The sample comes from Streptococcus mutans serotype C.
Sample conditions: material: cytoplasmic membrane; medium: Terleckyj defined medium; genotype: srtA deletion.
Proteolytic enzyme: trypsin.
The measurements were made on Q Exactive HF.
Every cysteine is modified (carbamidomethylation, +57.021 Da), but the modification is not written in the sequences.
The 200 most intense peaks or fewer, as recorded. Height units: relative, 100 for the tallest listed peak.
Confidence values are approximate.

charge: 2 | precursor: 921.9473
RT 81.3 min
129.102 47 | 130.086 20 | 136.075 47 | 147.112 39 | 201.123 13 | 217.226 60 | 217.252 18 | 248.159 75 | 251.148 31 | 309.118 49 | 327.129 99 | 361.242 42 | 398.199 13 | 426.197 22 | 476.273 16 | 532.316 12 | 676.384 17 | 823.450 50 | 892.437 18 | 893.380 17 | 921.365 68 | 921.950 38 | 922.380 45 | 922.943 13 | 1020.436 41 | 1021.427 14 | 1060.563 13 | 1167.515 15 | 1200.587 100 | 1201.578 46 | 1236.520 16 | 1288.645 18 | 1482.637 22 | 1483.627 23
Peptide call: [Gln->pyro-Glu]-QSQVENDHVFSIDLTK
Confidence in the match: 99%
PTMs: cyclisation to pyroglutamate on the N-terminus
Molecular formula: C80H123N21O29
Mass error: +0.3 ppm
Intensity explained: 51%
Cleavages seen: 9 of 15
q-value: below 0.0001
Protein: Aminopeptidase (pepC, A0AAX1K125)
Organism: Streptococcus mutans
Observed mass: 1841.880 Da
Fragment matches:
  147.112 y(1)
  248.159 y(2)
  361.242 y(3)
  476.273 y(4)
  676.384 y(6)
  823.450 y(7)
  1288.645 y(11)
  327.129 b(3)
  426.197 b(4)
  1020.436 b(9)
  1482.637 b(13)
  129.102 y(1)-H2O
  130.086 y(1)-NH3
  309.118 b(3)-H2O
  1236.520 b(11)-H2O
  398.199 a(4)
  201.123 internal-SI